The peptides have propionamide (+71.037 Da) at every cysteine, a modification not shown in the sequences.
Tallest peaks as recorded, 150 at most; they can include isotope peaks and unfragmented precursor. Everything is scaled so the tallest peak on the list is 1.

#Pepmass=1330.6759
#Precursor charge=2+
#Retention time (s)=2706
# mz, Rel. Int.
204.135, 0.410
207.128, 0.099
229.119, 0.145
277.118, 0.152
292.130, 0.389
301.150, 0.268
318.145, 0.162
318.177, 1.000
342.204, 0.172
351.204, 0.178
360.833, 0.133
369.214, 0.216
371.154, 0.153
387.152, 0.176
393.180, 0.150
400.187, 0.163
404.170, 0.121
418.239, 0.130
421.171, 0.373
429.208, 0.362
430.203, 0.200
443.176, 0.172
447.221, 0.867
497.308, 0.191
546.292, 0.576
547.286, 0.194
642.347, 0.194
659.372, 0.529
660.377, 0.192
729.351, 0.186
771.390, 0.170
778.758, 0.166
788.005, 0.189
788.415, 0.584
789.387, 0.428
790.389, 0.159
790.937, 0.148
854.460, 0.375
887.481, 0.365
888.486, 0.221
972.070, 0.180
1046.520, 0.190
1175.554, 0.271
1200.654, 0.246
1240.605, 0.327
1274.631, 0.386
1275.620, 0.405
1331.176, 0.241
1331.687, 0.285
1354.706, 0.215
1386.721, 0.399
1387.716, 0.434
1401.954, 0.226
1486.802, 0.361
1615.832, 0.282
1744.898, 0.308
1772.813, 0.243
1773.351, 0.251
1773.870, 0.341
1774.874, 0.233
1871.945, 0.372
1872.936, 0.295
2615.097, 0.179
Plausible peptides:
* SGFEPASLKEEVGEEAIVELVENGK: 99%
Modifications: none | Formula: C116H186N28O43 | Explained intensity: 63% | Bonds covered: 14 of 24 | Protein's organism: Homo sapiens | Measured neutral mass: 2659.337 Da | Order not shown by the fragments: S1-F3, P5-L8, K9-E10, G13-E14, E15-I17, G24-K25
Interpreted peaks: y2 = 204.135, y3 = 318.177, y4 = 447.221, y5 = 546.292, y6 = 659.372, y7 = 788.415, y8 = 887.481, y11 = 1200.654, y13 = 1386.721, y17 = 1871.945, b3 = 292.130, b4 = 421.171, b8 = 789.387, b10 = 1046.520, b11 = 1175.554, b12 = 1274.631, y3-NH3 = 301.150, y4-H2O = 429.208, y4-NH3 = 430.203, y6-NH3 = 642.347, y7-NH3 = 771.390, a4 = 393.180, internal-EV = 229.119, internal-FE = 277.118, internal-IVE = 342.204, internal-PASL = 369.214, internal-GEEA = 387.152, internal-VENG = 400.187, internal-PASLK = 497.308, y6 M+1 = 660.377, b8 M+1 = 790.389, y8 M+1 = 888.486, y13 M+1 = 1387.716, y17 M+1 = 1872.936

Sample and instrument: Taxonomy: Homo sapiens. Recorded for this sample: material: primary hepatic stellate cells; treatment: recombinant His-tagged TSG-6; time: 2 h; extract: anti-His tag co-immunoprecipitation. Protein cleavage by trypsin. Note that the data were acquired on Orbitrap Fusion with HCD fragmentation.